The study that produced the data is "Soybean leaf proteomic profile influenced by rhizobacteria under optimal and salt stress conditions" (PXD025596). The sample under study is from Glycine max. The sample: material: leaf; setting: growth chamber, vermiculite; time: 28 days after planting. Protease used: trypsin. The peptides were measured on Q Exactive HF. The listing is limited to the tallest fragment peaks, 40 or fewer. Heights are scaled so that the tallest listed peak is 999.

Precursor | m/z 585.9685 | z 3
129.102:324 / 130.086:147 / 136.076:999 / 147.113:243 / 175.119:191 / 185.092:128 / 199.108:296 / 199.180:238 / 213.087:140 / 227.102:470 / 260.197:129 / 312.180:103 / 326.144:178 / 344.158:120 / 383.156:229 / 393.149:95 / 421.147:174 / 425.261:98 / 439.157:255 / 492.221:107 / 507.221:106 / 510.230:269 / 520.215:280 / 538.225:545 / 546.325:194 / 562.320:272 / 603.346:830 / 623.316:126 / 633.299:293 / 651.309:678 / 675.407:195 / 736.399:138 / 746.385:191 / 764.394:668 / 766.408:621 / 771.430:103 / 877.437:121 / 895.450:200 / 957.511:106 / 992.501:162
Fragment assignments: 147.11 y1, 260.20 y2, 546.33 y5, 603.35 y6, 766.41 y7, 895.45 y8, 992.50 y9, 439.16 b4, 538.23 b5, 651.31 b6, 764.39 b7, 129.10 y1-H2O, 130.09 y1-NH3, 877.44 y8-H2O, 421.15 b4-H2O, 520.22 b5-H2O, 633.30 b6-H2O, 746.39 b7-H2O, 510.23 a5, 623.32 a6, 736.40 a7, 199.11 int PE-CO, 227.10 int PE, 344.16 int GGTQ, 136.08 immonium Y
Proposed sequence: EGDHVLLPEYGGTQIK
Assignment confidence: almost certain
Alternatives: none
Modifications: none
Calculated monoisotopic mass: 1754.8839 Da
Mass error: -0.1 ppm
Neutral mass: 1754.884 Da
Order not shown by the fragments: E1-H4, G12-Q14